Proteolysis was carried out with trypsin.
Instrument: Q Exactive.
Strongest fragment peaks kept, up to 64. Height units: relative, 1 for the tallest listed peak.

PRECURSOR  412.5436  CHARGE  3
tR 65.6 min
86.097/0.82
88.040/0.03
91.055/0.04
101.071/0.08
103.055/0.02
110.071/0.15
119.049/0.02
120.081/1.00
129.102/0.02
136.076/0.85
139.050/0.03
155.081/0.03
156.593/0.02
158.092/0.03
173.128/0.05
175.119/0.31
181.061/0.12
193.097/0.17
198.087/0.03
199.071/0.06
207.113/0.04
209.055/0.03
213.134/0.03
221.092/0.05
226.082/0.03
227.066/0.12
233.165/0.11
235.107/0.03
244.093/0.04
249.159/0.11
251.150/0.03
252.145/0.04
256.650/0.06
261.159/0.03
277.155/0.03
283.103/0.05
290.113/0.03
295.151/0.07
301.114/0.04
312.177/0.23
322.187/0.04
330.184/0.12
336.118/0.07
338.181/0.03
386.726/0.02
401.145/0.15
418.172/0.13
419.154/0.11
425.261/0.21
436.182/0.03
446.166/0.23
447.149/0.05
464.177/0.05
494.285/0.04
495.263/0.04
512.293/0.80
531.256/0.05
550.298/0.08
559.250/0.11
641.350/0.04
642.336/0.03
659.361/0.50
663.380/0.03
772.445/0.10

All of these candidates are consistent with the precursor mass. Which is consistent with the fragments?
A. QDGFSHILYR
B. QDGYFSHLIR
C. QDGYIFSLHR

The answer is QDGYIFSLHR, option C. In terms of matched b and y ions, the counts are 5 for A, 8 for B and 15 for C.

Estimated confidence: confident
Ions assigned: 175.119 -> y(1), 312.177 -> y(2), 156.593 -> y(2)++, 425.261 -> y(3), 213.134 -> y(3)++, 512.293 -> y(4), 256.650 -> y(4)++, 659.361 -> y(5), 330.184 -> y(5)++, 772.445 -> y(6), 386.726 -> y(6)++, 244.093 -> b(2), 301.114 -> b(3), 464.177 -> b(4), 531.256 -> b(9)++, 158.092 -> y(1)-NH3, 295.151 -> y(2)-NH3, 494.285 -> y(4)-H2O, 495.263 -> y(4)-NH3, 641.350 -> y(5)-H2O, 642.336 -> y(5)-NH3, 226.082 -> b(2)-H2O, 227.066 -> b(2)-NH3, 283.103 -> b(3)-H2O, 446.166 -> b(4)-H2O, 447.149 -> b(4)-NH3, 559.250 -> b(5)-H2O, 101.071 -> a(1), 436.182 -> a(4), 193.097 -> internal-GY-CO, 207.113 -> internal-FS-CO, 221.092 -> internal-GY, 233.165 -> internal-IF-CO, 235.107 -> internal-FS, 249.159 -> internal-YI-CO, 251.150 -> internal-LH, 261.159 -> internal-IF, 277.155 -> internal-YI, 336.118 -> internal-DGY, 338.181 -> internal-SLH, 86.097 -> imm. L/I, 88.040 -> imm. D, 110.071 -> imm. H, 120.081 -> imm. F, 136.076 -> imm. Y